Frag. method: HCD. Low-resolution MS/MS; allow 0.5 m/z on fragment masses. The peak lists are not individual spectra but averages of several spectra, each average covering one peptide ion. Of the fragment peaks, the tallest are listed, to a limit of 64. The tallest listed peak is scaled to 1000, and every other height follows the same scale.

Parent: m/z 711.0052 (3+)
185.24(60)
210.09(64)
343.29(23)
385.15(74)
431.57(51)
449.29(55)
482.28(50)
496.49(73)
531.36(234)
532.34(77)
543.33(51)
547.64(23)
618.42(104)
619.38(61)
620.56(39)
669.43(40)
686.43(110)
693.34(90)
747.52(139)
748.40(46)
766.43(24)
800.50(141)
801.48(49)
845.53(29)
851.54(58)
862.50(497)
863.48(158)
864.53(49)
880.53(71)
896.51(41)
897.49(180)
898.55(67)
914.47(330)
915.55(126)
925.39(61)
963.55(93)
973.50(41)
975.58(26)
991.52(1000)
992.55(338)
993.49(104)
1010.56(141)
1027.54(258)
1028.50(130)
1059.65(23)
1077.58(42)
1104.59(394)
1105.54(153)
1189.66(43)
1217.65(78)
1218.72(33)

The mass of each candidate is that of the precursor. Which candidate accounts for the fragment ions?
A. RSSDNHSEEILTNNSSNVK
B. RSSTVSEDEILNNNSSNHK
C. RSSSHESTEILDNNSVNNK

Selected: B, RSSTVSEDEILNNNSSNHK. Matched b and y ion counts: 3 for A, 14 for B and 2 for C.

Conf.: 99%
Fragment annotation: 496.49 b9++, 531.36 b5, 532.34 b5 M+1, 618.42 b6, 669.43 y6-NH3, 686.43 y6, 747.52 b7, 800.50 y7, 801.48 y7 M+1, 845.53 b8-NH3, 862.50 b8, 863.48 b8 M+1, 896.51 y8-H2O, 897.49 y8-NH3, 898.55 y8-NH3 M+1, 914.47 y8, 915.55 y8 M+1, 963.55 a9, 973.50 b9-H2O, 991.52 b9, 992.55 b9 M+1, 1010.56 y9-NH3, 1027.54 y9, 1028.50 y9 M+1, 1104.59 b10, 1105.54 b10 M+1, 1217.65 b11, 1218.72 b11 M+1